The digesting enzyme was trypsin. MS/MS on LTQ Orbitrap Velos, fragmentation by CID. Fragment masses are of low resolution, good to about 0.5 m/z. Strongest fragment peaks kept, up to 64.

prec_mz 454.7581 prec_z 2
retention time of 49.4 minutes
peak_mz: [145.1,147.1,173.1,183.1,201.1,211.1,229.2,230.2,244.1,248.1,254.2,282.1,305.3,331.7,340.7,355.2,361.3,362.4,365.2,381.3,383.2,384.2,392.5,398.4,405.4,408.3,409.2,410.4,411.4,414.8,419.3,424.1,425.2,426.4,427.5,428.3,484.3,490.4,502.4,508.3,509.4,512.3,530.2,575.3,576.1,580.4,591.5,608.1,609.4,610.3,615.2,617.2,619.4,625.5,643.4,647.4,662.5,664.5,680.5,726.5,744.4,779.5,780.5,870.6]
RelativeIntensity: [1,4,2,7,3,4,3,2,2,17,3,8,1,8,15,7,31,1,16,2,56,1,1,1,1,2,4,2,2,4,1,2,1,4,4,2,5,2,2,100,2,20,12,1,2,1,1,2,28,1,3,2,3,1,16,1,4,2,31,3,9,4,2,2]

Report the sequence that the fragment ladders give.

The neutral mass of the precursor (m/z 454.7581, 2+) is 907.502 Da.

y ladder from the C-terminus, baseline water + proton = 19.018:
y1 147.1: +128.1 = K/Q
y2 248.1: +101.0 = T
y3 361.3: +113.2 = L/I
y4 508.3: +147.0 = F
y5 609.4: +101.1 = T
y6 680.5: +71.1 = A
y7 779.5: +99.0 = V
From the end of the y ladder to the whole peptide (MH+): 129.0 = E

matched_peptide = EVATFITK; calculated_mass = 907.501 Da. The steps do not tell L from I or K from Q, so the letters chosen there are not shown by the ladders.

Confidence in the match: very high, 99%
Assignments:
| m/z | ion |
|---|---|
| 508.3 | y4 |
| 383.2 | b4-18 |
| 680.5 | y6 |
| 361.3 | y3 |
| 609.4 | y5 |
| 248.1 | y2 |
| 643.4 | b6-18 |
| 340.7 | y6^2 |
| 530.2 | b5-18 |
| 744.4 | b7-18 |
| 331.7 | y6-18^2 |
| 282.1 | b3-18 |
| 779.5 | y7 |
| 211.1 | b2-18 |
| 662.5 | y6-18 |
| 147.1 | y1 |
| 201.1 | a2 |
| 229.2 | b2 |
| 509.4 | y4 iso1 |
| 780.5 | y7 iso1 |
| 362.4 | y3 iso1 |
| 384.2 | b4-18 iso1 |
| 610.3 | y5 iso1 |